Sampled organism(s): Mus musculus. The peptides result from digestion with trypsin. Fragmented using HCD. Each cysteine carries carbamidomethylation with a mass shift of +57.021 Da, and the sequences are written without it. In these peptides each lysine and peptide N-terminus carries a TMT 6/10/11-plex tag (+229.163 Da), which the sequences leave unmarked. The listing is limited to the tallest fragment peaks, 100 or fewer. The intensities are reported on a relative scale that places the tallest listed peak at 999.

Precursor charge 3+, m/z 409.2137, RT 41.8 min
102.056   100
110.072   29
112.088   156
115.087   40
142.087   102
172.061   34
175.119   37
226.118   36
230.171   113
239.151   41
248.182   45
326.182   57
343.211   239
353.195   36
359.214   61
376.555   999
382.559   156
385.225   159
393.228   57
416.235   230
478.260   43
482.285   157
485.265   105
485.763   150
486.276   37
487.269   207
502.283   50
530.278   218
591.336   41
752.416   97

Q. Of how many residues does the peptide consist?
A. 8 residues.

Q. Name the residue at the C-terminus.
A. Arginine (R).

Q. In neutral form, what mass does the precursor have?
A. Multiplying (m/z − 1.00728) by 3 gives a neutral mass of 1224.619 Da.

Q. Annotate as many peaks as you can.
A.
parent-H3PO4+++ 376.555
y3-H3PO4 343.211
b2 416.235
b3 530.278
y7-H3PO4++ 385.225
imm. R-NH3 112.088
tag ion 230.171
imm. E 102.056
b1 359.214
b5++ 393.228
a3 502.283
y1 175.119

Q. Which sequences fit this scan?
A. EGNVRVS[Phospho]R
Estimated confidence: near certain

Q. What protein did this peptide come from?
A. Guanine nucleotide-binding protein G(I)/G(S)/G(T) subunit beta-2 (Gnb2, P62880), residues 130 to 137; number of other genes with the same peptide: 2.

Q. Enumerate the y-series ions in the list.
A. y1.

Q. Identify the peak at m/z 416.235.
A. At m/z 416.235 the ion is b2, which denotes the first 2 residues (EG), charge 1+.

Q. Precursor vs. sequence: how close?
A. The calculated m/z comes out at 409.2132, for an error of +1.1 ppm.